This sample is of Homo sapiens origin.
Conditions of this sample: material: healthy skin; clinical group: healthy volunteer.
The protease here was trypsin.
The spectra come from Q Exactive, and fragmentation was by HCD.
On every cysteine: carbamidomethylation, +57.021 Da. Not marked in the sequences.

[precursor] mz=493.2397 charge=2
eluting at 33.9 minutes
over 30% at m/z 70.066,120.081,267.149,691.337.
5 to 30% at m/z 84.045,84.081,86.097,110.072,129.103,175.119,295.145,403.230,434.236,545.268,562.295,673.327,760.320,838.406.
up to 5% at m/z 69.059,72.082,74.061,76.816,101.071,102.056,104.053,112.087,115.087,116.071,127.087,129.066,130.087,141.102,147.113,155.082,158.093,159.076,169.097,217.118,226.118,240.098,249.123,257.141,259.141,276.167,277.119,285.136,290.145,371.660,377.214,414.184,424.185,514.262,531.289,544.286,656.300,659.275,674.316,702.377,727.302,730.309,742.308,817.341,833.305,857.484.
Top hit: FFEQGTTR
Estimated confidence: 99%
Other possibilities: none
Modified residues: none; Molecular formula: C44H64N12O14; Error: -1.7 ppm; Share of listed intensity explained: 67%; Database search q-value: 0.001; Protein: Ceruloplasmin (CP, P00450); Neutral mass: 984.465 Da; Termini: one end was not made by the enzyme
Peak annotations: 74.061 immonium T, 84.045 immonium E-H2O, 101.071 immonium Q, 102.056 immonium E, 112.087 immonium R-NH3, 120.081 immonium F, 158.093 y1-NH3, 159.076 int GT, 175.119 y1, 249.123 int FE-CO, 259.141 y2-NH3, 267.149 a2, 276.167 y2, 277.119 int FE, 295.145 b2, 377.214 y3, 424.185 b3, 434.236 y4, 544.286 y5-H2O, 545.268 y5-NH3, 562.295 y5, 673.327 y6-H2O, 674.316 y6-NH3, 691.337 y6, 838.406 y7